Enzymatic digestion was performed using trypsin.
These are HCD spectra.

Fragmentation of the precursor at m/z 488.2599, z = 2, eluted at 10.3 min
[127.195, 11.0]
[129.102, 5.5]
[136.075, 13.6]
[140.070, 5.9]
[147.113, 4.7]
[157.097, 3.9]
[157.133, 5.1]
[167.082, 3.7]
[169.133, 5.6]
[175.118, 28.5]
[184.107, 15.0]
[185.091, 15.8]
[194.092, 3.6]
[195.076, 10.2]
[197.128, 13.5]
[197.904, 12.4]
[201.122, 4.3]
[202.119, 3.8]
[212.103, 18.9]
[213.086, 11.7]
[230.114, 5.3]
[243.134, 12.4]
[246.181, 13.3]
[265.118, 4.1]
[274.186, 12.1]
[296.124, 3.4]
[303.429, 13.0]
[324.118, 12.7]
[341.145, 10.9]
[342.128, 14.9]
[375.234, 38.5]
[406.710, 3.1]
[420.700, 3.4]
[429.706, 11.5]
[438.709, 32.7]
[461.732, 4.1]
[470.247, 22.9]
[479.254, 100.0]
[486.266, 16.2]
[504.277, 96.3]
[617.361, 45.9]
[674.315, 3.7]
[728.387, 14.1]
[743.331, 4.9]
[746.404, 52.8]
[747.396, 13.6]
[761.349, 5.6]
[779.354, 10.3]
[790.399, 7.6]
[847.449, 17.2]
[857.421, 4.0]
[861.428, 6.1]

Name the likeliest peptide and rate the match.
QTEIETVR - 99%

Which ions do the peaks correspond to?
175.118 (y1), 201.122 (TV internal), 202.119 (a2), 212.103 (b2-H2O), 213.086 (b2-NH3), 230.114 (b2), 243.134 (EI internal), 274.186 (y2), 341.145 (b3-H2O), 342.128 (b3-NH3), 375.234 (y3), 479.254 (precursor-H2O++), 486.266 (y4-H2O), 504.277 (y4), 617.361 (y5), 728.387 (y6-H2O), 746.404 (y6), 847.449 (y7)